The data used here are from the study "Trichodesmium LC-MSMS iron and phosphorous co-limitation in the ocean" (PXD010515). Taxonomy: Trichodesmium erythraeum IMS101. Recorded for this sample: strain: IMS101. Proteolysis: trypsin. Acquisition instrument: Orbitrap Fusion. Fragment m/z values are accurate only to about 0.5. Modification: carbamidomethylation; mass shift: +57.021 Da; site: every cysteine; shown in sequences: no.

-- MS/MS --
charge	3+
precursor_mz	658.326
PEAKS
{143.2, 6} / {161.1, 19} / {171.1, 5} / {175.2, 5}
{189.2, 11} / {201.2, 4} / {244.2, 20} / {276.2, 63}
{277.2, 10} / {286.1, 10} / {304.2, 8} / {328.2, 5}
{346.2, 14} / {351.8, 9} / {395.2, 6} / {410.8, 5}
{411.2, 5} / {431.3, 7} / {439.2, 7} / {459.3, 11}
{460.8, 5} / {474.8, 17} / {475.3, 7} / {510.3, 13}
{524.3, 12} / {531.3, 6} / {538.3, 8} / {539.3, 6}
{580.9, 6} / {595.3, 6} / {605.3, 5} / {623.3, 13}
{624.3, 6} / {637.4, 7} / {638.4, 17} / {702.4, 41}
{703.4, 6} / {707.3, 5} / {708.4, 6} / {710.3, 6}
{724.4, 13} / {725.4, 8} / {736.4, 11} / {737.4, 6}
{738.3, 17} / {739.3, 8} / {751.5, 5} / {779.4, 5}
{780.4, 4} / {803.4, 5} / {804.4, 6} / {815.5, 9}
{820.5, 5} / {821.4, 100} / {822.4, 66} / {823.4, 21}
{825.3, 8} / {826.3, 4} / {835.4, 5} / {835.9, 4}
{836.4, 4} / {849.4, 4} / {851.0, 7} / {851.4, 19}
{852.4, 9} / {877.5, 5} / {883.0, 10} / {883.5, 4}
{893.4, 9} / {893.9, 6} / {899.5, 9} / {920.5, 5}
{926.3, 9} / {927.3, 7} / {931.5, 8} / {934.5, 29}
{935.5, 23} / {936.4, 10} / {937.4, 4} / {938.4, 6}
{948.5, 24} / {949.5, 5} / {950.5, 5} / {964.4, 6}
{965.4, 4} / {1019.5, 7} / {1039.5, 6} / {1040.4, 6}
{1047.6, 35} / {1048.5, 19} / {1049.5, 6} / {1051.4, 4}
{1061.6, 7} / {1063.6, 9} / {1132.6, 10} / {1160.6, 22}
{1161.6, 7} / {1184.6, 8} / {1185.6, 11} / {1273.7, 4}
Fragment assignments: 175.2: y1, 276.2: y2, 538.3: y4, 637.4: y5, 724.4: y6, 821.4: y7, 411.2: y7++, 934.5: y8, 1047.6: y9, 524.3: y9++, 1184.6: y10, 835.4: y14++, 893.4: y15++, 189.2: b2, 304.2: b3, 926.3: b8, 1039.5: b9, 849.4: b15++, 707.3: y6-NH3, 803.4: y7-H2O, 804.4: y7-NH3, 171.1: b2-H2O, 286.1: b3-H2O, 161.1: a2, 822.4: y7 M+1, 1048.5: y9 M+1
Rank 1: TSDLDQEHIIPSVFDTR, probability 99%
Elemental formula: C85H133N23O31
Share of listed intensity explained: 42%
Bonds covered: 11 of 16
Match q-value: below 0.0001
Protein match: Malate dehydrogenase (Oxaloacetate decarboxylating) (Tery_3983, Q10XL6)
Observed mass: 1971.956 Da